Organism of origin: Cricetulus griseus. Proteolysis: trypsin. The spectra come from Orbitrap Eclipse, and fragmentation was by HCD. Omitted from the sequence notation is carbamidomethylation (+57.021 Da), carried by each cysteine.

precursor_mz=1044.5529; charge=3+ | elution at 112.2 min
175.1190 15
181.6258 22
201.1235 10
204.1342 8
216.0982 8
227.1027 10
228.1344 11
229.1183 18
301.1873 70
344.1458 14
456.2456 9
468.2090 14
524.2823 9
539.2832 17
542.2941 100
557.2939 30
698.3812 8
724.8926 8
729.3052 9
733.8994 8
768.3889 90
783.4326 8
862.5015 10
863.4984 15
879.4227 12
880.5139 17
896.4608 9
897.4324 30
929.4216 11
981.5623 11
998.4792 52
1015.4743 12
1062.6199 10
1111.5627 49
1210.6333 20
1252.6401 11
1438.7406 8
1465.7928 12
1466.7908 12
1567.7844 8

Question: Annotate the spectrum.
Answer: 201.1235 a2 | 204.1342 y2 | 216.0982 int(NT) | 227.1027 int(EP) | 228.1344 int(LN) | 229.1183 b2 | 301.1873 y3 | 344.1458 int(VED) | 456.2456 b4 | 468.2090 int(PEPGS) | 524.2823 y6-H2O | 539.2832 b5-H2O | 542.2941 y6 | 557.2939 b5 | 768.3889 y8 | 862.5015 b8-H2O | 879.4227 y9-H2O | 880.5139 b8 | 897.4324 y9 | 981.5623 b9 | 998.4792 y10 | 1062.6199 b10-H2O | 1111.5627 y11 | 1210.6333 y12 | 1438.7406 y14 | 1465.7928 b14 | 1466.7908 b14+i | 1567.7844 y15

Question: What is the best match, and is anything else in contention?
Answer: EVLNTPLLTVQEGAVEDLVLTEPEPGSPGK
Confidence: 0.99